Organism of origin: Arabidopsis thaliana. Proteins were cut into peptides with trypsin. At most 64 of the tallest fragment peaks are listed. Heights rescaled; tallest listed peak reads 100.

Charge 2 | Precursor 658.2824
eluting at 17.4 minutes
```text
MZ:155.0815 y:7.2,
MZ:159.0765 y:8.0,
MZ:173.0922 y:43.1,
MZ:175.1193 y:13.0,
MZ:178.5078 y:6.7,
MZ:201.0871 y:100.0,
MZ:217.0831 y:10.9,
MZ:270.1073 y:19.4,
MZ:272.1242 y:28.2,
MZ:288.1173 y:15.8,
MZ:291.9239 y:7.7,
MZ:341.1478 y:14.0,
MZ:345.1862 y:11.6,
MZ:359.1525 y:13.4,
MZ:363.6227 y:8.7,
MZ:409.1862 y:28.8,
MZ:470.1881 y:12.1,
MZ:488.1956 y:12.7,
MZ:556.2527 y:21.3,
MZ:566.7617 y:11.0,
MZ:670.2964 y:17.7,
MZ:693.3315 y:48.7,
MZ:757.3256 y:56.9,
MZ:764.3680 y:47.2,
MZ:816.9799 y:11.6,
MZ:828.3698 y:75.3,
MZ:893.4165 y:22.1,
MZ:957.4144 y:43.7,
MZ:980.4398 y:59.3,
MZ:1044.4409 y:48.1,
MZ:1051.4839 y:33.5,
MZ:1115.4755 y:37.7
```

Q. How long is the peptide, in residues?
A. Length: 12 residues.

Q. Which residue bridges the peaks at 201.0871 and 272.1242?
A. The gap comes to 71.0371. The residue that fits is alanine (A), residue mass 71.0371.

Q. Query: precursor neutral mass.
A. Neutral mass: 1314.550 Da; formula: (m/z − 1.00728) × 2.

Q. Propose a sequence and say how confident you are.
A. AEASEASNFSM[Oxidation]R, 99%

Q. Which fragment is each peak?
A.
- b2, 201.0871
- y7, 828.3698
- y9-CH4SO, 980.4398
- y6, 757.3256
- y6-CH4SO, 693.3315
- y9, 1044.4409
- y7-CH4SO, 764.3680
- y8, 957.4144
- a2, 173.0922
- y10, 1115.4755
- y10-CH4SO, 1051.4839
- y3, 409.1862
- b3, 272.1242
- y8-CH4SO, 893.4165
- y4, 556.2527
- int(EAS-H2O), 270.1073
- y5, 670.2964
- int(EAS), 288.1173
- b4-H2O, 341.1478
- b4, 359.1525
- y1, 175.1193
- b5, 488.1956
- b5-H2O, 470.1881
- y3-CH4SO, 345.1862
- int(SE), 217.0831
- int(AS), 159.0765

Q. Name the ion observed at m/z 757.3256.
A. The signal at m/z 757.3256 is annotated y6: the last 6 residues (SNFSMR), charge 1+.

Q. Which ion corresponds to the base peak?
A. m/z 201.0871 = b2; the first 2 residues (AE), charge 1+.

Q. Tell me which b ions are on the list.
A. b2, b3, b4 and b5.

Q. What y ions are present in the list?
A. y1, y3, y4, y5, y6, y7, y8, y9 and y10.